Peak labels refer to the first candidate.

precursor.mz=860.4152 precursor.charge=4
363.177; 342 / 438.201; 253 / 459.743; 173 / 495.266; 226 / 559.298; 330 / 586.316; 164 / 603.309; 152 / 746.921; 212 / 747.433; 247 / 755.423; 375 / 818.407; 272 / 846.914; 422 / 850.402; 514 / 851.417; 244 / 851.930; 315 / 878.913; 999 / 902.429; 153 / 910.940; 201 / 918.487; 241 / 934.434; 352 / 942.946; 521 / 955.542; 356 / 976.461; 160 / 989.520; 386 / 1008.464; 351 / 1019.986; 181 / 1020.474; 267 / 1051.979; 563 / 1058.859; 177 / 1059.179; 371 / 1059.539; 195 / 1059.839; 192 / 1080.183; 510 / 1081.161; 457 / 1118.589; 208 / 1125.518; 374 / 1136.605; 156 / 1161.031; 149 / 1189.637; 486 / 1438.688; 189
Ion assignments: 878.913: y16++, 1051.979: y19++, 942.946: y17++, 850.402: y15++, 1080.183: y30+++, 1189.637: b12, 846.914: y16-CH4SO++, 1125.518: y20++, 955.542: b10, 1008.464: y18++, 363.177: internal PGAH, 559.298: internal PGAHPV, 818.407: y15-CH4SO++, 438.201: y4, 1118.589: b11, 910.940: y17-CH4SO++, 1438.688: y26++, 1019.986: y19-CH4SO++, 586.316: b12-H2O++, 976.461: y18-CH4SO++, 1161.031: y21++
Best hit: TVPGAHPVPVYAFSMQGPTYREEASQTVGSM(+15.99)K (prob. 0.90)
Mods: oxidation on M31 | Mass error: -2.0 ppm | Matched intensity: 61% | Bond coverage: 11 of 31 | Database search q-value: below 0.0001 | Protein match: Protein PML (Pml, Q60953) | Order not shown by the fragments: T1-V2, P3-H6, P7-V10, P18-V28, G29-K32

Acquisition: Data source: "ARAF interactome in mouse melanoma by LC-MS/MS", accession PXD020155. Sample species: Mus musculus. Sample conditions: strain: NRAS-mutated mouse melanoma cells; material: cultured melanoma cells; medium: HAM F-12 with 10% fetal bovine serum; extract: anti-ARAF immunoprecipitation, on-bead tryptic digest. Proteins were cut into peptides with trypsin. Measured on Q Exactive HF-X (HCD).